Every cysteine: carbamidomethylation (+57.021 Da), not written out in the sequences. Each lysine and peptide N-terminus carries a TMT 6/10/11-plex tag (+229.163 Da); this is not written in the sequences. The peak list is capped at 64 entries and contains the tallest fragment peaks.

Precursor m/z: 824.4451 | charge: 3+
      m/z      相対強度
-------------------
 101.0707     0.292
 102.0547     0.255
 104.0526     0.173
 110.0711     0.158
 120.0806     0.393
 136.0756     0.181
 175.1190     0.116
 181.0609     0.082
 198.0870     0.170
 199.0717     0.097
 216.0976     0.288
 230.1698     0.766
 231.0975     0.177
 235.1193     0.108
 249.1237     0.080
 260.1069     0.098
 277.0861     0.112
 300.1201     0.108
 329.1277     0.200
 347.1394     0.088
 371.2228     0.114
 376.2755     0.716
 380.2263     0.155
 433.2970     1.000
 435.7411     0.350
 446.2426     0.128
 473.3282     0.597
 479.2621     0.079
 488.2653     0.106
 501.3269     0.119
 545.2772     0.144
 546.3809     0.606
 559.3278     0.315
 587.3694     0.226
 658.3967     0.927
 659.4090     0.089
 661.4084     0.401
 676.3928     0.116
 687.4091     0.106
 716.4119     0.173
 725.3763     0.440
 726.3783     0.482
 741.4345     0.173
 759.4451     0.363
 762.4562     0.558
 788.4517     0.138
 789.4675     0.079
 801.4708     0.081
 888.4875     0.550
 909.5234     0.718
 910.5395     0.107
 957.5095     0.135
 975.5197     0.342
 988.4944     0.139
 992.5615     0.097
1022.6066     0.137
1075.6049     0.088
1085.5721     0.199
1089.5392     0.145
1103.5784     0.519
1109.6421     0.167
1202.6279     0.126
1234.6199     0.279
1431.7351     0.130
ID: SELVTESQMQSIFTDIGK
Match probability: 99%
Formula: C102[13C]8H181N23[15N]2O36S
Calculated mass: 2470.3031 Da
Bonds covered: 16 of 17
Protein: Nucleoporin 160 (Nup160, D3ZBL6)
Order taken from the database: S1-E2
Peak identities:
  101.0707 imm Q
  102.0547 imm E
  104.0526 imm M
  120.0806 imm F
  198.0870 internal SQ-H2O
  216.0976 internal SQ
  230.1698 intact tag
  231.0975 internal TE
  249.1237 internal FT
  260.1069 internal QM
  329.1277 internal SQM-H2O
  347.1394 internal SQM
  376.2755 y1
  433.2970 y2
  446.2426 b2
  546.3809 y3
  559.3278 b3
  658.3967 b4
  661.4084 y4
  741.4345 b5-H2O
  759.4451 b5
  762.4562 y5
  888.4875 b6
  909.5234 y6
  957.5095 b7-H2O
  975.5197 b7
  1022.6066 y7
  1085.5721 b8-H2O
  1103.5784 b8
  1109.6421 y8
  1234.6199 b9

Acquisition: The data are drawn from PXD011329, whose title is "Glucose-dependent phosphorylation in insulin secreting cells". Sample species: Rattus norvegicus. Experimental condition: strain: INS-1E; material: cell lysate; medium: Krebs-Ringer bicarbonate HEPES buffer; extract: TiO2 phosphopeptide-enriched; multiplexed conditions: high glucose 16.7 mM and low glucose 2.5 mM at 5, 30 and 60 min. Proteins were proteolysed with trypsin. Instrument = LTQ Orbitrap Elite.